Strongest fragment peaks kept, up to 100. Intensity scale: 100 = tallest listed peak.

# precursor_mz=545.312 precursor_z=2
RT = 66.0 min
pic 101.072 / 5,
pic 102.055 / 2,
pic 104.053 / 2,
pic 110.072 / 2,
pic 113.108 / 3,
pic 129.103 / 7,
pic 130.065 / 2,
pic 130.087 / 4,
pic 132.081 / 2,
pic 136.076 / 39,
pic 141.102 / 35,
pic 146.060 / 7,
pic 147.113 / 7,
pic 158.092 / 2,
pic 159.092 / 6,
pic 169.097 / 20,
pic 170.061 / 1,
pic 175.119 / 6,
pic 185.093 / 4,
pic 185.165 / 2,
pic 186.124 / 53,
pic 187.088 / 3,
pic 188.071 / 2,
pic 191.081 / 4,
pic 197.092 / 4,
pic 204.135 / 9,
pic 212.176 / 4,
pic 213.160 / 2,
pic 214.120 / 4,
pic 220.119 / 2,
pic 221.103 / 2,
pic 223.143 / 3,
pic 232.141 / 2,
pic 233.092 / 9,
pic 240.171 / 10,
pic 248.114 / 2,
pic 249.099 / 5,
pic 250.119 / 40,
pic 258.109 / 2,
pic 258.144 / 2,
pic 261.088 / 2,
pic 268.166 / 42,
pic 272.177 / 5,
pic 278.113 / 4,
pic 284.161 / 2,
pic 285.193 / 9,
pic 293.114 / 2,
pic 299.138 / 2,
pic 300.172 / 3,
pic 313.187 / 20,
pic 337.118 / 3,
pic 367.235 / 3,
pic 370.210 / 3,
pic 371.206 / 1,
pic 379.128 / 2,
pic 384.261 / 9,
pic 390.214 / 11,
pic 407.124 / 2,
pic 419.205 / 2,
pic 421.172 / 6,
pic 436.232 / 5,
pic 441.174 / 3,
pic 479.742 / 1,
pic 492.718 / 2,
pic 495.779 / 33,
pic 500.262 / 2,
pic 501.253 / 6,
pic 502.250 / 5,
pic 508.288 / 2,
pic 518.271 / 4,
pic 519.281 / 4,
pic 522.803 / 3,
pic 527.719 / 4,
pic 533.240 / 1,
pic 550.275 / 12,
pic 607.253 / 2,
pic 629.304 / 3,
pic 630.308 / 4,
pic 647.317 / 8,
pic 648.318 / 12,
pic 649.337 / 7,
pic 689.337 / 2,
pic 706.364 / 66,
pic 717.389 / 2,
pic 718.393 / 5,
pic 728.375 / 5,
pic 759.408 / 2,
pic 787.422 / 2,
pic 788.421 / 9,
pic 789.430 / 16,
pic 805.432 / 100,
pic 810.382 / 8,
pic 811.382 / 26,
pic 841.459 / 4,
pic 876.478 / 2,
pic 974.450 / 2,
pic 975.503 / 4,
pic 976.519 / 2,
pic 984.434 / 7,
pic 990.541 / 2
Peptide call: VK(+57.02)VGVNGFGR (90%)
Monoisotopic mass: 1088.6091 Da | Explained intensity: 37% | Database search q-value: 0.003
Peak annotations: {"y1-NH3": 158.092, "y1": 175.119, "y2": 232.141, "b2-NH3": 268.166, "b2": 285.193, "b3-NH3": 367.235, "VGVN internal": 370.210, "b3": 384.261, "y4-NH3": 419.205, "y4": 436.232, "y9++": 495.779, "y5": 550.275, "y6": 649.337, "y7-NH3": 689.337, "y7": 706.364, "y8": 805.432, "b8-NH3": 841.459, "y9": 990.541}

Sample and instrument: enzyme=trypsin. Recorded with HCD fragmentation (instrument: Q Exactive).